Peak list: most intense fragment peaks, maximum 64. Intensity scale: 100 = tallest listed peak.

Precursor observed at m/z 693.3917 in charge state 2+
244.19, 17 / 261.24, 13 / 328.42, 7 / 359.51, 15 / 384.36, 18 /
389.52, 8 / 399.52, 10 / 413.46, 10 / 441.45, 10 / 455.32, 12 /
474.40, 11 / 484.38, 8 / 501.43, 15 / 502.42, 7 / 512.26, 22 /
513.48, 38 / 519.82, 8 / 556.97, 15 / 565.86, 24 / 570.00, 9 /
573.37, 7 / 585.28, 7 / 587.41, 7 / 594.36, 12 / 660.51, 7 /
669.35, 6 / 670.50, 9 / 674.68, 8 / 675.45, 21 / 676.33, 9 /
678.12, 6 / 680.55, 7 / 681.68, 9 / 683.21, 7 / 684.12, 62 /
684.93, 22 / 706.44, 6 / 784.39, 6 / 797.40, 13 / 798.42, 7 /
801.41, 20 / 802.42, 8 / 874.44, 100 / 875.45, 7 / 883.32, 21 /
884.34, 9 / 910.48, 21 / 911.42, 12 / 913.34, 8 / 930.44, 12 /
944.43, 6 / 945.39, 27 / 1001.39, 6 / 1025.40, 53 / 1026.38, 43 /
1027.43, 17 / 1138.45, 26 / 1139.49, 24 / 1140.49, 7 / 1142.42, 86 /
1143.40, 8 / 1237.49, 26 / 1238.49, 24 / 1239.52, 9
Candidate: VVEIAPAPHLDPK [0.99]
Modified residues: none
Explained intensity: 35%
Bond coverage: 5 of 12
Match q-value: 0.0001
Protein match: Pyruvate carboxylase (BEMITA_LOCUS11534, A0A7S5HG27)
Protein's organism: Bemisia tabaci
Stretches of unproven order: E3-I4, P6-A7, P8-D11, P12-K13
Peaks accounted for:
244.19, 17 y2 / 261.24, 13 n/a / 328.42, 7 n/a / 359.51, 15 n/a / 384.36, 18 n/a /
389.52, 8 n/a / 399.52, 10 n/a / 413.46, 10 n/a / 441.45, 10 b4 / 455.32, 12 n/a /
474.40, 11 n/a / 484.38, 8 a5 / 501.43, 15 n/a / 502.42, 7 n/a / 512.26, 22 b5 /
513.48, 38 n/a / 519.82, 8 n/a / 556.97, 15 n/a / 565.86, 24 n/a / 570.00, 9 n/a /
573.37, 7 n/a / 585.28, 7 y11-H2O++ / 587.41, 7 n/a / 594.36, 12 y11++ / 660.51, 7 n/a /
669.35, 6 n/a / 670.50, 9 n/a / 674.68, 8 n/a / 675.45, 21 n/a / 676.33, 9 n/a /
678.12, 6 n/a / 680.55, 7 b7 / 681.68, 9 n/a / 683.21, 7 n/a / 684.12, 62 p-H2O++ /
684.93, 22 n/a / 706.44, 6 y6 / 784.39, 6 n/a / 797.40, 13 n/a / 798.42, 7 n/a /
801.41, 20 n/a / 802.42, 8 n/a / 874.44, 100 y8 / 875.45, 7 y8 isotope / 883.32, 21 n/a /
884.34, 9 n/a / 910.48, 21 n/a / 911.42, 12 n/a / 913.34, 8 n/a / 930.44, 12 n/a /
944.43, 6 n/a / 945.39, 27 y9 / 1001.39, 6 n/a / 1025.40, 53 n/a / 1026.38, 43 n/a /
1027.43, 17 n/a / 1138.45, 26 n/a / 1139.49, 24 n/a / 1140.49, 7 n/a / 1142.42, 86 b11 /
1143.40, 8 b11 isotope / 1237.49, 26 n/a / 1238.49, 24 n/a / 1239.52, 9 n/a

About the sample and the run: The sample comes from Bemisia tabaci. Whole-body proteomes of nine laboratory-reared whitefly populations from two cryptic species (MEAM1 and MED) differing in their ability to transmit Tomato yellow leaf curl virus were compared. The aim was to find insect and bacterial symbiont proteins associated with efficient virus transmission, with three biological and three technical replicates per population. Experimental condition: material: whole adult insects; medium: cotton seedlings. The proteins had been digested by trypsin. Data were collected on LTQ Orbitrap Velos. MS2 resolution: low (0.5 m/z tolerance).